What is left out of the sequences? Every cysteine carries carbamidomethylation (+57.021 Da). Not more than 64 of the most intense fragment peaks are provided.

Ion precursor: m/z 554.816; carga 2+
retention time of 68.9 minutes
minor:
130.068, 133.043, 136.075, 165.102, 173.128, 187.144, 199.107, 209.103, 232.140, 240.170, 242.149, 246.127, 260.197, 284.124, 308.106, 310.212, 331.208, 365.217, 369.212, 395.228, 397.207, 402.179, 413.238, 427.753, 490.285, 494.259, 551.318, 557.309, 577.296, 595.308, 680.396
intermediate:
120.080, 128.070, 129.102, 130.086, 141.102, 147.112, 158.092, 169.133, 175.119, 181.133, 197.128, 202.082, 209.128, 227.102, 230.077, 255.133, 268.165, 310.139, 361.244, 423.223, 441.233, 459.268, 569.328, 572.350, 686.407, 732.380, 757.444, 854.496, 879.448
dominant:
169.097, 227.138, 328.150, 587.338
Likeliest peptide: [Delta:H(2)C(2)]-EVPAVPETLK 90%
Modified residues: an acetaldehyde adduct on the N-terminus
Backbone bonds with an ion: 8 of 9
Taxon: Homo sapiens
Precursor neutral mass: 1107.617 Da
Order not shown by the fragments: E1-V2
Assigned peaks: 128.070 is a(1); 129.102 is y(1)-H2O; 130.086 is y(1)-NH3; 141.102 is int PA-CO; 147.112 is y(1); 169.097 is int PA; 169.133 is int VP-CO; 197.128 is int VP; 199.107 is int PE-CO; 227.102 is int PE; 227.138 is a(2); 255.133 is b(2); 260.197 is y(2); 268.165 is int VPA; 310.139 is int PET-H2O; 328.150 is int PET; 361.244 is y(3); 365.217 is int PAVP; 395.228 is a(4); 397.207 is int AVPE; 423.223 is b(4); 427.753 is y(8)^2; 441.233 is int PETL; 490.285 is y(4); 494.259 is int PAVPE; 569.328 is y(5)-H2O; 587.338 is y(5); 595.308 is int PAVPET; 686.407 is y(6); 757.444 is y(7); 854.496 is y(8)

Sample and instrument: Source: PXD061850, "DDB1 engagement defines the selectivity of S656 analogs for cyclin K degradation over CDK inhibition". Organism of origin: Homo sapiens. Sample details: strain: OCI-AML5; material: cells. The sample was digested using trypsin. Tandem mass spectra were obtained on Q Exactive HF by means of HCD fragmentation.